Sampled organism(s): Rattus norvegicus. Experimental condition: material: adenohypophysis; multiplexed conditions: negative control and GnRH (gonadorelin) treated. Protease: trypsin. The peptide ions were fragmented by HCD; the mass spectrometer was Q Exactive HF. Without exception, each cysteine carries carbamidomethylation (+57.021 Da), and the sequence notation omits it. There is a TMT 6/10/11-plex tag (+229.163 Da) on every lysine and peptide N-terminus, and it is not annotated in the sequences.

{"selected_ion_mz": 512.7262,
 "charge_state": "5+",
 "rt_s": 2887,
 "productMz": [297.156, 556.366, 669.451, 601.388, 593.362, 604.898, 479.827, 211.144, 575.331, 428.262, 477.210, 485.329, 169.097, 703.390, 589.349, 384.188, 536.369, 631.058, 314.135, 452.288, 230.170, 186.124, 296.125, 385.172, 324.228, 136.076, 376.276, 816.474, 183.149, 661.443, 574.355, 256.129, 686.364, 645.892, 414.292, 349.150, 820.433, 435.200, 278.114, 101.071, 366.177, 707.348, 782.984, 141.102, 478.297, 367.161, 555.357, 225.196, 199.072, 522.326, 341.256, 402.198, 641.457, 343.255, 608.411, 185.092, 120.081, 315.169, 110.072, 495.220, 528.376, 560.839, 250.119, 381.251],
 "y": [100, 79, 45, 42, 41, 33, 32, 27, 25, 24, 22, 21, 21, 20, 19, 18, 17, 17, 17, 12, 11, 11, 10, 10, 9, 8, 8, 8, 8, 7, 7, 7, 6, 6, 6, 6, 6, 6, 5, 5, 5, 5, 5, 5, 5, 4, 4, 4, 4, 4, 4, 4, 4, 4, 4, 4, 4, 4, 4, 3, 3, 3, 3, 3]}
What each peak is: [(376.276, "y1 +K"), (601.388, "y4 +PGA"), (479.827, "y5^2+ +K"), (536.369, "y6^2+ +I"), (604.898, "y7^2+ +H"), (661.443, "y8^2+ +I"), (782.984, "y10^2+ +DQ"), (522.326, "y10^3+"), (574.355, "y12^3+ +GV"), (593.362, "y13^3+ +G"), (631.058, "y14^3+ +L"), (343.255, "b1 +L"), (414.292, "b2 +A"), (485.329, "b3 +A"), (556.366, "b4 +A"), (669.451, "b5 +I"), (641.457, "a5"), (608.411, "HIK internal"), (101.071, "imm(Q)"), (110.072, "imm(H)"), (230.170, "intact tag")]
Putative IDs:
  LAAAILGGVDQIHIKPGAK (0.99)
Modified residues: only the fixed ones
Formula: C109[13C]12H206N27[15N]3O29
Monoisotopic mass: 2558.5881 Da
Matched intensity: 45%
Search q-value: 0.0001
Taxon: Rattus norvegicus
Precursor neutral mass: 2558.595 Da